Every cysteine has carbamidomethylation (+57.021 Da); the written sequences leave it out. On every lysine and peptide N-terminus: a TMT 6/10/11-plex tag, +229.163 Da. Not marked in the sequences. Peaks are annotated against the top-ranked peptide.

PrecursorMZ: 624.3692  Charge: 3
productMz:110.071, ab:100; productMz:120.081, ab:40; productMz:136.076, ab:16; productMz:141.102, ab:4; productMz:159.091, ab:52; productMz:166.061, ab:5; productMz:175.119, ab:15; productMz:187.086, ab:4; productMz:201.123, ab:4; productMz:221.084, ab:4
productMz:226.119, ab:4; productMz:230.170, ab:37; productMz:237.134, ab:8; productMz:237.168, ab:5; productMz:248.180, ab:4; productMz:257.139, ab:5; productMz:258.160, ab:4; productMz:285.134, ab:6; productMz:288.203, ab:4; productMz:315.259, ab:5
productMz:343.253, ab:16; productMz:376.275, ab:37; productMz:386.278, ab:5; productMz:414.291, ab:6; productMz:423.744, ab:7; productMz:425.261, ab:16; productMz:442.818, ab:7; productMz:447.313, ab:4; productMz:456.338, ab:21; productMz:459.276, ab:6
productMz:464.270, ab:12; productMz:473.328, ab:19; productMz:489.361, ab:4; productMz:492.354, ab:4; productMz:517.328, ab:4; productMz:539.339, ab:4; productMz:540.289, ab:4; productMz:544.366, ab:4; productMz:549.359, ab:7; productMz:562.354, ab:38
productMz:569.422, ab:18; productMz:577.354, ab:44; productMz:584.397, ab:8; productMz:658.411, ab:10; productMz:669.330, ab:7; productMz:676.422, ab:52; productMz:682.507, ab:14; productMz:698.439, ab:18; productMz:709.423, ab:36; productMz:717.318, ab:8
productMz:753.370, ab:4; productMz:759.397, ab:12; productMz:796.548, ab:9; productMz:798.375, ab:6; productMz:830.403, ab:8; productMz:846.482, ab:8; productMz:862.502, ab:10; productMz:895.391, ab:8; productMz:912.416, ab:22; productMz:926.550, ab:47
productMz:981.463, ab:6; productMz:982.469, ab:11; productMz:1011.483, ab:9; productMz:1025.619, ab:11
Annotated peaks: 376.275 = y1, 562.354 = y2, 709.423 = y3, 846.482 = y4, 423.744 = y4(2+), 343.253 = b1, 456.338 = b2, 584.397 = b3, 698.439 = b4, 926.550 = b6, 1025.619 = b7, 315.259 = a1, 237.134 = internal VH, 257.139 = internal HF-CO, 285.134 = internal HF, 110.071 = H immonium, 120.081 = F immonium, 159.091 = W immonium, 230.170 = cleaved tag
Peptide candidates: {"IIQNLDVHFWK": "99%"}
PTMs: only the fixed ones | Calculated mass: 1870.0871 Da | Mass error: -0.7 ppm | Share of listed intensity explained: 53% | Backbone bonds with an ion: 9 of 10 | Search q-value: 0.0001 | Protein's organism: Mus musculus | Precursor neutral mass: 1870.086 Da

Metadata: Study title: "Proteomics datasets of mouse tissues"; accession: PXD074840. The biological source of the sample is Mus musculus. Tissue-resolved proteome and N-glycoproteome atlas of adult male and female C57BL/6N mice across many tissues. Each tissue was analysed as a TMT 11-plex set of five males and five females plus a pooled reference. Experimental condition: strain: C57BL/6N; sex: male and female mixed in TMT set. The proteins underwent trypsin digestion. Acquisition details: instrument Orbitrap Exploris 240, fragmentation HCD.